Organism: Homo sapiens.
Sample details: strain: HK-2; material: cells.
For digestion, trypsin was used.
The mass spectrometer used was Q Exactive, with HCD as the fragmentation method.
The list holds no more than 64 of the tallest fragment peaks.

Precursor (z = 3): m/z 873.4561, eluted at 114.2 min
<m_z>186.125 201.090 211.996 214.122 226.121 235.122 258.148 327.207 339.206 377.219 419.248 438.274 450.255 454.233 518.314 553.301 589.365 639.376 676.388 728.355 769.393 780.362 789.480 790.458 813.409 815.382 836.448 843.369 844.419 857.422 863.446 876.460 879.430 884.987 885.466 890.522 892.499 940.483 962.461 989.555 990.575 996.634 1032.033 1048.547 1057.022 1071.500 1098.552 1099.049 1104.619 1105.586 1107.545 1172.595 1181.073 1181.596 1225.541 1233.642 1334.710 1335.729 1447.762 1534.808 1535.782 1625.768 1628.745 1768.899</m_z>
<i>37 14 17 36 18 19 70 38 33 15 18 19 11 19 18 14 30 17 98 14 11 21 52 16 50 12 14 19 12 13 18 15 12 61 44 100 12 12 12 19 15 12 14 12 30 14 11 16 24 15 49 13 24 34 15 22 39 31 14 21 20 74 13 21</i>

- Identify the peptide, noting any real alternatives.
  SGLFTNTEPHSITEDVTISAVMLR
Certainty: confident, 99%

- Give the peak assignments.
  internal-PH = 235.122 | b3+ = 258.148 | y3+ = 419.248 | y4+ = 518.314 | y5+ = 589.365 | y6+ = 676.388 | y7+ = 789.480 | b15++ = 815.382 | y15++ = 836.448 | y16-NH3++ = 876.460 | y16++ = 884.987 | y8+ = 890.522 | y17-H2O++ = 940.483 | y19-NH3++ = 1048.547 | y19++ = 1057.022 | y20-H2O++ = 1098.552 | y20-NH3++ = 1099.049 | y10+ = 1104.619 | y20++ = 1107.545 | y21-NH3++ = 1172.595 | y21++ = 1181.073 | y11+ = 1233.642 | y12+ = 1334.710 | y13+ = 1447.762 | y14+ = 1534.808 | y16+ = 1768.899

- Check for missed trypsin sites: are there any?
  No missed cleavages.

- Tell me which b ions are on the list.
  b3 and b15.

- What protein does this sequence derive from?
  Nuclear pore complex protein Nup107 (NUP107, P57740), residues 119 to 142.